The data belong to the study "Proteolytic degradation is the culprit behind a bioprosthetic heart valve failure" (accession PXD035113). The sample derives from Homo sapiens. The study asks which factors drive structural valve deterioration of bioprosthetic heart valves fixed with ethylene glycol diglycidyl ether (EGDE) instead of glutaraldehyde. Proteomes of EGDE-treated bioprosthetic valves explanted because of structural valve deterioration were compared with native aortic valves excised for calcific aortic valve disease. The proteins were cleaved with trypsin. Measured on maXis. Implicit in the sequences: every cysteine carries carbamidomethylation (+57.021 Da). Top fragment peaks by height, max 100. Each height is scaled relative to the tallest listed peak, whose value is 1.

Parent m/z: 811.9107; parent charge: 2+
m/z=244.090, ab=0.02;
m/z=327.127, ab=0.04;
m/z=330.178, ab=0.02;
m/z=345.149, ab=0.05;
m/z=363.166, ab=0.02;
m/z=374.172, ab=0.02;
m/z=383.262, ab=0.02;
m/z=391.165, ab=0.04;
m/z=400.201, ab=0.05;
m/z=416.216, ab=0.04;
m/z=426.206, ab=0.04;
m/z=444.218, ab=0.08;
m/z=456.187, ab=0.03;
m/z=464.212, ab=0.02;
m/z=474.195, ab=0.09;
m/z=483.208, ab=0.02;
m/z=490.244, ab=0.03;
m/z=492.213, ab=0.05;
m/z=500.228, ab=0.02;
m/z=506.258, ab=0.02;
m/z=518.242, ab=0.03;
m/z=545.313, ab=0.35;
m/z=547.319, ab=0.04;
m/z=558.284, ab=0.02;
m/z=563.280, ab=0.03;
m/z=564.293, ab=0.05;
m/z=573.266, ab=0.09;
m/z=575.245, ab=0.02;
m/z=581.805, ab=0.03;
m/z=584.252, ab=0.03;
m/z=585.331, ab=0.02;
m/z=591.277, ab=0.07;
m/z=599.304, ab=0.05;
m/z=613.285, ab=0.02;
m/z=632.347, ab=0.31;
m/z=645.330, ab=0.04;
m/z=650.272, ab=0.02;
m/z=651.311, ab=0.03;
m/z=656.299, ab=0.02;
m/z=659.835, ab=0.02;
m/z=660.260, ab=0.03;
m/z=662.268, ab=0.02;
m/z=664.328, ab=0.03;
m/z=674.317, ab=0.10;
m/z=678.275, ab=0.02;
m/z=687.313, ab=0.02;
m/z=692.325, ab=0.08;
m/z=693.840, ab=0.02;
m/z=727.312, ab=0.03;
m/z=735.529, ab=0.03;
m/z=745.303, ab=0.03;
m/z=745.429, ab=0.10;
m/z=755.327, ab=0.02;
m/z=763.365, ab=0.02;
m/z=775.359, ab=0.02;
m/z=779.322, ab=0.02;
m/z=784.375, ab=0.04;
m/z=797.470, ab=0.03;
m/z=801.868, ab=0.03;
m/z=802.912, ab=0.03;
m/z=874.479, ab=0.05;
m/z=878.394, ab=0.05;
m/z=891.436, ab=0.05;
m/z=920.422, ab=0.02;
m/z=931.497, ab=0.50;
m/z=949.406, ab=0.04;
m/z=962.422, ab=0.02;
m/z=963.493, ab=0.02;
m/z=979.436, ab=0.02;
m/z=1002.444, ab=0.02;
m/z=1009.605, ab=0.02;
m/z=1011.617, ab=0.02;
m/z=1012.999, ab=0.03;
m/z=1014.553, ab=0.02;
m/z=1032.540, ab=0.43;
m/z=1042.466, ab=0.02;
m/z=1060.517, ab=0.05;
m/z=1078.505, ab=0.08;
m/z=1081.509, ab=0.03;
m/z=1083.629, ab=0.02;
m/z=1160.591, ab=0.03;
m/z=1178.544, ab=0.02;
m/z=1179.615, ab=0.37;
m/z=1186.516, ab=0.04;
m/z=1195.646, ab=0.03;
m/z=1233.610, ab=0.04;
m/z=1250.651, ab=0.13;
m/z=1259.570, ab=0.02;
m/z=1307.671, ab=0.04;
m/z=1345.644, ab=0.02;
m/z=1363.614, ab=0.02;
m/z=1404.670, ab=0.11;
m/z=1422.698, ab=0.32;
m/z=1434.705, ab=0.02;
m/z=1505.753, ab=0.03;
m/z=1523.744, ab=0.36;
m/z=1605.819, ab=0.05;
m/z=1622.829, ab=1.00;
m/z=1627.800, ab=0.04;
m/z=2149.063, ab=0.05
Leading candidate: VTN(deam)GAFTGEISPGMIK 99%
PTMs: deamidation on N3
Calculated mass: 1621.8022 Da
Explained intensity: 56%
Cleavages seen: 12 of 15
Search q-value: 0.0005
Neutral mass: 1621.807 Da
Order taken from the database: P12-M14, I15-K16
Interpreted peaks:
* 931.497 = y9
* 1032.540 = y10
* 1179.615 = y11
* 1523.744 = y15
* 545.313 = y5
* 1422.698 = y14
* 632.347 = y6
* 1250.651 = y12
* 1404.670 = y14-H2O
* 674.317 = b7-H2O
* 745.429 = y7
* 573.266 = b6-H2O
* 692.325 = b7
* 1078.505 = b11
* 591.277 = b6
* 878.394 = b9
* 874.479 = y8
* 426.206 = b5-H2O
* 1233.610 = y12-NH3
* 645.330 = y13-H2O^2
* 1307.671 = y13
* 391.165 = N(deam)GAF internal
* 802.912 = parent-H2O^2
* 563.280 = a6
* 581.805 = y11-NH3^2
* 664.328 = a7
* 1505.753 = y15-H2O
* 1363.614 = b14